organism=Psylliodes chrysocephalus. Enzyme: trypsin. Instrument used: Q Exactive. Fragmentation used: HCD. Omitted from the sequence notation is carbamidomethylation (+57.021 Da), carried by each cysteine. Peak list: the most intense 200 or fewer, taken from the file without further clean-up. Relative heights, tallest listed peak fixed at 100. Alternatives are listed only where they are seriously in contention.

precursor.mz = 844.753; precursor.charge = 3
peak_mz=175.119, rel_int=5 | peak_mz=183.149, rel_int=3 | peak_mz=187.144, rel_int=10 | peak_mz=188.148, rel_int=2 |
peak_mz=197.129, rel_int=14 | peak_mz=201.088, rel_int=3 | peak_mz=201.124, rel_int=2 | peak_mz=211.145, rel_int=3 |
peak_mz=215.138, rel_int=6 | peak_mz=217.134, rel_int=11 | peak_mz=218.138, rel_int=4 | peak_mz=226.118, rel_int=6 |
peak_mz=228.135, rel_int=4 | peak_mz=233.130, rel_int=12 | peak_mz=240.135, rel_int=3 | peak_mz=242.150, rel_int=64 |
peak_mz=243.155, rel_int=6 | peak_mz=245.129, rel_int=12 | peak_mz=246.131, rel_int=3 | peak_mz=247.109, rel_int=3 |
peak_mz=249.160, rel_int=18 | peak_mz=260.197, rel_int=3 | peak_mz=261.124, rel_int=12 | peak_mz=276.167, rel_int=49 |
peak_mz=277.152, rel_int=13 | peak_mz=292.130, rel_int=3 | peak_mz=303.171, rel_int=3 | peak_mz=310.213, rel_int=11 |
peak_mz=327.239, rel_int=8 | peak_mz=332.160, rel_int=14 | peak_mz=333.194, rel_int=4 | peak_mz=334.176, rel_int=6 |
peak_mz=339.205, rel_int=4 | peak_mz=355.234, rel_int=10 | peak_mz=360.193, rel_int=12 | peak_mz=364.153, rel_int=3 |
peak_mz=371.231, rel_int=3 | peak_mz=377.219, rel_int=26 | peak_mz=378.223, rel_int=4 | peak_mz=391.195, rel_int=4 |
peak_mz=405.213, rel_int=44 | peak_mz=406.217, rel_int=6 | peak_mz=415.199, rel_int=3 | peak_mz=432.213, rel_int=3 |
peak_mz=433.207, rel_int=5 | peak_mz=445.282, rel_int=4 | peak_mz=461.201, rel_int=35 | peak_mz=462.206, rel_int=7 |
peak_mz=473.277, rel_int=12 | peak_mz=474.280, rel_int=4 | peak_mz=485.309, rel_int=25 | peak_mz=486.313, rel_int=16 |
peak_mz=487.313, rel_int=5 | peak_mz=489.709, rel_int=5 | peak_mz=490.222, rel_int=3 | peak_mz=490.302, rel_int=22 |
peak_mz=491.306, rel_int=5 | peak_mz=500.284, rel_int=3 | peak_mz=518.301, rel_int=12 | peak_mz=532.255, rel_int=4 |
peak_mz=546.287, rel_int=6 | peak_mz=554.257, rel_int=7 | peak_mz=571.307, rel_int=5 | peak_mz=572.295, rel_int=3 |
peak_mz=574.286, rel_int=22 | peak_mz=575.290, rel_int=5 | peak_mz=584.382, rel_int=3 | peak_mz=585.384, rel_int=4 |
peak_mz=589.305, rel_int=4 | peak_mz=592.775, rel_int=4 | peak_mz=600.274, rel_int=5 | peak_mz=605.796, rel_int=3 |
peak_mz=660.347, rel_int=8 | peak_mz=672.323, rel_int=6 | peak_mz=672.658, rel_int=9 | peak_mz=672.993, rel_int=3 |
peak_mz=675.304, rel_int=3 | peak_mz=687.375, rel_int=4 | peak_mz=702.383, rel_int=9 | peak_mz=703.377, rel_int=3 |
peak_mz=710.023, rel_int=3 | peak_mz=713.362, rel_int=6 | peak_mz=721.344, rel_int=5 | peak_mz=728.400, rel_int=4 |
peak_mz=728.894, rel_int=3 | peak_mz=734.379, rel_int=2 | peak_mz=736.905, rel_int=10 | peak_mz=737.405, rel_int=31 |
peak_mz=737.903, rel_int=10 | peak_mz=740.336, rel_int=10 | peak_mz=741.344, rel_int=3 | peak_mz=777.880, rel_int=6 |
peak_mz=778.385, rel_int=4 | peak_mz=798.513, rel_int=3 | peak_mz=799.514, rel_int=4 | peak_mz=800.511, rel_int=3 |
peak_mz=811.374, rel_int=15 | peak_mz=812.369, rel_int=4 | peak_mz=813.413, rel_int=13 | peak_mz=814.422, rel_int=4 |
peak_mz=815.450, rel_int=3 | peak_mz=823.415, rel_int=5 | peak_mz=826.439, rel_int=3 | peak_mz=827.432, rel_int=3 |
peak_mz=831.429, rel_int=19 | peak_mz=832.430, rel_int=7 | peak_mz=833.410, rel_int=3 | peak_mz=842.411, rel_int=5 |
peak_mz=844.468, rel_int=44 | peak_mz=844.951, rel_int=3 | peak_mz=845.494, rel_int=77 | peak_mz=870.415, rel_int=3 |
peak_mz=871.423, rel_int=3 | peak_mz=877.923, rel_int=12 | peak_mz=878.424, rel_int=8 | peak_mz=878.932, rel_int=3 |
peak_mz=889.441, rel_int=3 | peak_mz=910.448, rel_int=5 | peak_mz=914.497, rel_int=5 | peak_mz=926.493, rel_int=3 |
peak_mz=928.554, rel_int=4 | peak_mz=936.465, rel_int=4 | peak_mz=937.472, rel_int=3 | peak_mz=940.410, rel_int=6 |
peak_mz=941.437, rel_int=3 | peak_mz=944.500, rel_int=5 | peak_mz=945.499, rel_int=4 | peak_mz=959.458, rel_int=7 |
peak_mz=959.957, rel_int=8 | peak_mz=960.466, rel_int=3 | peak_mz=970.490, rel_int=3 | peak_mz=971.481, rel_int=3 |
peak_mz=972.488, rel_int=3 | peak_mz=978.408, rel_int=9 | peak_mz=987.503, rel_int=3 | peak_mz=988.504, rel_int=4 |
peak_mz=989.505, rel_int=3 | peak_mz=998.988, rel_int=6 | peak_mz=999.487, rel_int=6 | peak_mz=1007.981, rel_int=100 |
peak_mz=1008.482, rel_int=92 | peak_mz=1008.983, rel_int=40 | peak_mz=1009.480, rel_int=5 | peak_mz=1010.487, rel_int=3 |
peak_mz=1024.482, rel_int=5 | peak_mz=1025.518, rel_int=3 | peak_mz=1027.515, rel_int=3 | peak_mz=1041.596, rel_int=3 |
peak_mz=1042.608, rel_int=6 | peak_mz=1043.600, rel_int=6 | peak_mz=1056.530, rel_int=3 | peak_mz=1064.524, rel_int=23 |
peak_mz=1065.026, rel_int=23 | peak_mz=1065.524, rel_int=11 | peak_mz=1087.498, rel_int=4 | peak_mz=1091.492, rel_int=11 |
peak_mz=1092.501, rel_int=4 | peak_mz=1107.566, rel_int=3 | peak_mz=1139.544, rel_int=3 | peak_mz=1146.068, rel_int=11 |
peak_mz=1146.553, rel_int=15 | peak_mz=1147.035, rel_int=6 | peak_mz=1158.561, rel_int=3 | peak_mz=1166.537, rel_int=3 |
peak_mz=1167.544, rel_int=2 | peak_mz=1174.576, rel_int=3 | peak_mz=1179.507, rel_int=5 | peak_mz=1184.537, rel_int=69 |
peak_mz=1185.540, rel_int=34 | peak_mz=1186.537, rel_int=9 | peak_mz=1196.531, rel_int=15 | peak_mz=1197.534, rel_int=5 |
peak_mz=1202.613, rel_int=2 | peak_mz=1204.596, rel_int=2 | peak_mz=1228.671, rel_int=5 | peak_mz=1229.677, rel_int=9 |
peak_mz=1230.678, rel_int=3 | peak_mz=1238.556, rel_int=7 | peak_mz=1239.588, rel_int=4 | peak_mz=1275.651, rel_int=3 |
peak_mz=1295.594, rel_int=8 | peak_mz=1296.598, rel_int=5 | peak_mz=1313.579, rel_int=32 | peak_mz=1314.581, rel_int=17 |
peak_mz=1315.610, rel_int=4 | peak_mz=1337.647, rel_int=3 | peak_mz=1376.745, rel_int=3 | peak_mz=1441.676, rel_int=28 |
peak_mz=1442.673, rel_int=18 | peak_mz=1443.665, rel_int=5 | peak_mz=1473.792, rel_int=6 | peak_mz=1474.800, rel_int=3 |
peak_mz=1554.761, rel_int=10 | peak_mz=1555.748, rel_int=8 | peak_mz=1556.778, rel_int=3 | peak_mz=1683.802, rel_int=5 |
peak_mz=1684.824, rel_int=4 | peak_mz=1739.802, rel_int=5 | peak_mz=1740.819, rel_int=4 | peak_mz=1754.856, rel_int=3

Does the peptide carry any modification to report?
No, none.

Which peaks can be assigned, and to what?
y16²⁺: 1007.981
y16²⁺ M+1: 1008.482
y9: 1184.537
b3: 242.150
y2: 276.167
b4: 405.213
y16²⁺ M+2: 1008.983
int PYAE: 461.201
y9 M+1: 1185.540
y10: 1313.579
y11: 1441.676
a4: 377.219
y17²⁺: 1064.524
y17²⁺ M+1: 1065.026
int PYAEI: 574.286
a5: 490.302
y10 M+1: 1314.581
y6: 811.374
int PYA: 332.160
y14²⁺: 877.923
int PY: 261.124
b5: 518.301
int PF: 245.129
int PY-CO: 233.130
y17²⁺ M+2: 1065.524
int PF-CO: 217.134
y5: 740.336
y12: 1554.761
int PYAEIK: 702.383
y9 M+2: 1186.537
y14²⁺ M+1: 878.424
y15²⁺ M+1: 959.957
y4: 554.257
int PYAE M+1: 462.206
y15²⁺: 959.458
b4 M+1: 406.217
b3 M+1: 243.155
y12²⁺: 777.880
y7: 940.410
y11²⁺: 721.344
y13²⁺: 842.411
int PYAEI M+1: 575.290
y16²⁺ M+3: 1009.480
y1: 175.119
y13: 1683.802
a5 M+1: 491.306
y12²⁺ M+1: 778.385
y3: 391.195
y9²⁺: 592.775
a4 M+1: 378.223
int PF-CO M+1: 218.138
y5 M+1: 741.344
y15²⁺ M+2: 960.466
int EIK: 371.231
int PF M+1: 246.131
int LP: 211.145
y9-H2O: 1166.537
int AE: 201.088
b5-H2O: 500.284
int YAE: 364.153
y14²⁺ M+2: 878.932
int LP-CO: 183.149
y9-H2O M+1: 1167.544

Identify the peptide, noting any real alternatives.
- GALYLPYAEIKEPFEAWYDTR, 99%
Another precursor seems to contribute: FGGM[+15.9949]HGFLDLFVGDNSYAQQWK, 3+, precursor 845.06. Ions: y2 333.194, y5 660.347, y6 823.415, y7 910.448, b9 978.408, y8 1024.482, b10 1091.492, y10 1196.531, y11 1295.594, y12 1442.673, y13 1555.748